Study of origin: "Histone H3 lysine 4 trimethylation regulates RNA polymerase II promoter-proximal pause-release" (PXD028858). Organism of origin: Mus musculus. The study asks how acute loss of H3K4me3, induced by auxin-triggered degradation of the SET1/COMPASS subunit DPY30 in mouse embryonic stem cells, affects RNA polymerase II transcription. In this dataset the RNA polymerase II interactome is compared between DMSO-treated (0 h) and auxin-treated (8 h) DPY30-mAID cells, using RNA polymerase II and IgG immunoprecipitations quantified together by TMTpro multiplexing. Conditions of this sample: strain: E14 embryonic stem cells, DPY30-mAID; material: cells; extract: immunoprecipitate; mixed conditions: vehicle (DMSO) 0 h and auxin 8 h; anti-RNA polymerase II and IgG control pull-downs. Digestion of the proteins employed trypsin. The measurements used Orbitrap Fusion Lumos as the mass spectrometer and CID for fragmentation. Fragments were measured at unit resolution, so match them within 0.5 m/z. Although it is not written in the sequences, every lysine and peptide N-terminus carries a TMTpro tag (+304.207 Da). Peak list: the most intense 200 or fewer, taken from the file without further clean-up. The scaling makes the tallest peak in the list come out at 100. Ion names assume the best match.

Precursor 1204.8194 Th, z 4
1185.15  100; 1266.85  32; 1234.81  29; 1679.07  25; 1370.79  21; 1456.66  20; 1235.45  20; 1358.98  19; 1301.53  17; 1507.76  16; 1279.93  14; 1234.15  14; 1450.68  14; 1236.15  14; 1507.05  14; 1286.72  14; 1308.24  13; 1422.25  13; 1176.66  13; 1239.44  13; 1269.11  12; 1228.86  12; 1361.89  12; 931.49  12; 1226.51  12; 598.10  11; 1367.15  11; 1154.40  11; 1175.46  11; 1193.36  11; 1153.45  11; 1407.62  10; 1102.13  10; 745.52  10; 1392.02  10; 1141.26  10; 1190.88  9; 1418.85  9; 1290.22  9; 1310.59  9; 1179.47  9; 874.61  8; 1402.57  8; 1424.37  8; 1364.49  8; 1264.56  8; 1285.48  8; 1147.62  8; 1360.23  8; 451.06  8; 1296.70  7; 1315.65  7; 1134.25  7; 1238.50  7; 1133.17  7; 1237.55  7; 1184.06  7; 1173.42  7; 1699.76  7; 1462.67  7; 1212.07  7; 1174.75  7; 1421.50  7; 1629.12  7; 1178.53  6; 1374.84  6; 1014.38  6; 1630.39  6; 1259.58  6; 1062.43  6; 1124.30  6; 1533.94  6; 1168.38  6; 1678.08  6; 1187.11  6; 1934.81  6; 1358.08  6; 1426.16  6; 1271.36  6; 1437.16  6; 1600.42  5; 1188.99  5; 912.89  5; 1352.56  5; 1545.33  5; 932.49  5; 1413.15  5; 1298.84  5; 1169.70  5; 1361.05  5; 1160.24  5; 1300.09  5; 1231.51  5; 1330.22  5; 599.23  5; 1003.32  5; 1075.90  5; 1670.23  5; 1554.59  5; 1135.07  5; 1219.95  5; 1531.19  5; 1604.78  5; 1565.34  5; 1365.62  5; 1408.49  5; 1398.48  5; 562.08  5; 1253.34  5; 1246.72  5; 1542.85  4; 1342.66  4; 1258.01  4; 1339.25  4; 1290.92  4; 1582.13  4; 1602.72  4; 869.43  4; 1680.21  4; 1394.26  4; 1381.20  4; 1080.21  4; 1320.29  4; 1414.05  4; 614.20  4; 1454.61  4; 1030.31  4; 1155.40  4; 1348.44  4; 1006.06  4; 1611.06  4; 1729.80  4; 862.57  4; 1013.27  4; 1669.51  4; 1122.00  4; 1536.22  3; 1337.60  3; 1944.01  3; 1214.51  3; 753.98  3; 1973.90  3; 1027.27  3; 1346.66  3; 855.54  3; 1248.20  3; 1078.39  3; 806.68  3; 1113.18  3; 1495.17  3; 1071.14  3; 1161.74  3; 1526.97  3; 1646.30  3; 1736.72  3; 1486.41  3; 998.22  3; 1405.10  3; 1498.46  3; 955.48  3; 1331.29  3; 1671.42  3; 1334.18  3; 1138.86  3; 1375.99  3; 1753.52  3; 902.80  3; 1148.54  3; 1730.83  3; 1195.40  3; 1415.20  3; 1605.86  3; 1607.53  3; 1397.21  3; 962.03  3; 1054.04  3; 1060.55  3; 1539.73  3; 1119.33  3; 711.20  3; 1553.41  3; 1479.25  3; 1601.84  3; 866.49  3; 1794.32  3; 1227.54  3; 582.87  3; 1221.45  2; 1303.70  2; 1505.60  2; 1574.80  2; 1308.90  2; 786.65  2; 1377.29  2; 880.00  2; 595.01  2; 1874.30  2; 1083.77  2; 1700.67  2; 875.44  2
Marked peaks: 745.52 = y3, 874.61 = y4, 931.49 = y5, 932.49 = y5 M+1, 1176.66 = b8, 1235.45 = b20²⁺, 1374.84 = y9, 1375.99 = y9 M+1, 1422.25 = b23²⁺, 1450.68 = b24²⁺, 1507.05 = b25²⁺, 1507.76 = b11
Possible identities:
* DYGPRPDADSESDN[Deamidated]SDNNTIFVQGLGEGVSTDQVGEFFK | 55%
* DYGPRPDADSESDNSDN[Deamidated]NTIFVQGLGEGVSTDQVGEFFK | 15%
* DYGPRPDADSESDNSDNN[Deamidated]TIFVQGLGEGVSTDQVGEFFK | 15%
Protein: TAF15 RNA polymerase II, TATA box binding protein (TBP)-associated factor (Taf15, Q8BQ46)
Location: 215-253
Taxon: Mus musculus
Measured neutral mass: 4815.248 Da